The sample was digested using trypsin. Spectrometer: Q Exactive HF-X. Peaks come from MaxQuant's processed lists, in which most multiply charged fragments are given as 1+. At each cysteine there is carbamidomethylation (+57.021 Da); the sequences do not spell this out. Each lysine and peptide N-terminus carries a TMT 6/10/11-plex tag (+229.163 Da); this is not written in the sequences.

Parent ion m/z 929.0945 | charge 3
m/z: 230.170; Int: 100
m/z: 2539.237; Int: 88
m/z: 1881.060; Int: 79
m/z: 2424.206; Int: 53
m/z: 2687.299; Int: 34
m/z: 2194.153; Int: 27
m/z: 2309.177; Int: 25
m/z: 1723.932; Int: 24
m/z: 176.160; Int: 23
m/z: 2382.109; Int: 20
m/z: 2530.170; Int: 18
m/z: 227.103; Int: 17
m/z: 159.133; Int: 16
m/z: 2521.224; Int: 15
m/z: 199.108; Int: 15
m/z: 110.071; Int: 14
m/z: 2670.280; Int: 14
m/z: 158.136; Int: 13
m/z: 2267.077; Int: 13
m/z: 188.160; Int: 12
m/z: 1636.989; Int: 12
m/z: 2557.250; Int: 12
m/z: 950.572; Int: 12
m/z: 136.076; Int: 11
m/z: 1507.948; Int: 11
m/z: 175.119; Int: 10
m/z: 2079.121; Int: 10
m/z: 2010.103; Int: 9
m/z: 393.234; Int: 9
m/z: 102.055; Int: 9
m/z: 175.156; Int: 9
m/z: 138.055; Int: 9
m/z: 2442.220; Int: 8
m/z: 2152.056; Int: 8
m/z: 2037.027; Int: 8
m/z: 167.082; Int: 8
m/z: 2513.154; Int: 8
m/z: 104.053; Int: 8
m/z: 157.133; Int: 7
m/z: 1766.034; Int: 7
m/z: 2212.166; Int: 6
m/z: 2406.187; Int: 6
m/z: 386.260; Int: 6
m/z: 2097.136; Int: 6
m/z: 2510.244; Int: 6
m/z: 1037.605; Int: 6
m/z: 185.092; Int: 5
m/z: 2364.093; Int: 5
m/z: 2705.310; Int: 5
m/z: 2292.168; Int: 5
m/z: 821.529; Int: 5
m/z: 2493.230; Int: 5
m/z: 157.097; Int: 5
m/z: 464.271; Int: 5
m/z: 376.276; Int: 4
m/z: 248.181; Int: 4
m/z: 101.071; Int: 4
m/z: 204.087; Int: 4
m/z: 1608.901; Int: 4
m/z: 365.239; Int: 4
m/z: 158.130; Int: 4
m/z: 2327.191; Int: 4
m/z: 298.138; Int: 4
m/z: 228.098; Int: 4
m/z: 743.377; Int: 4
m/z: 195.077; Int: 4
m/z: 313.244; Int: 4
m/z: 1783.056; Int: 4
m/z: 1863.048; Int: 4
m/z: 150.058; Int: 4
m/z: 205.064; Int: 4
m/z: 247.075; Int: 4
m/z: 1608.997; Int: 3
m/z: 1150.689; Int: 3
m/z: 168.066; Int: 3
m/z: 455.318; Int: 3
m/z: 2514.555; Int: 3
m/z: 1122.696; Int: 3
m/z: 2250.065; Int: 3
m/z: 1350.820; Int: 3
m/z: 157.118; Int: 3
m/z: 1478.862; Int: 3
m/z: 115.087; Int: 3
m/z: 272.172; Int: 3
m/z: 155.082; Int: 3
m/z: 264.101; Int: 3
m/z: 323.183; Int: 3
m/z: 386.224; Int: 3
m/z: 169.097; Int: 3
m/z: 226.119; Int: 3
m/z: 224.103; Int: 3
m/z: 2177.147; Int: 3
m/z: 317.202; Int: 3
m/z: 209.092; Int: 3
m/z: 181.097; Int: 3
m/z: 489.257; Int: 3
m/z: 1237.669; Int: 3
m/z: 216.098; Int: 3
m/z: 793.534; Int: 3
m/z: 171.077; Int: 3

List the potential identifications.
1. YAKESLKEEDES[+79.9663]DDDNM [almost certain, 99%]

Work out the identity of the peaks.
mz,ion
102.06,E immonium
104.05,M immonium
136.08,Y immonium
150.06,y(1)
230.17,tag ion
247.08,y(2)-NH3
264.10,y(2)
365.24,a(1)
393.23,b(1)
464.27,b(2)
793.53,a(3)
821.53,b(3)
950.57,b(4)
1037.61,b(5)
1122.70,a(6)
1150.69,b(6)
1507.95,b(7)
1609.00,a(8)
1636.99,b(8)
1766.03,b(9)
1863.05,b(10)-H2O
1881.06,b(10)
2010.10,b(11)
2079.12,b(12)-H3PO4
2194.15,b(13)-H3PO4
2309.18,b(14)-H3PO4
2424.21,b(15)-H3PO4

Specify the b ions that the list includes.
b1, b2, b3, b4, b5, b6, b7, b8, b9, b10 and b11.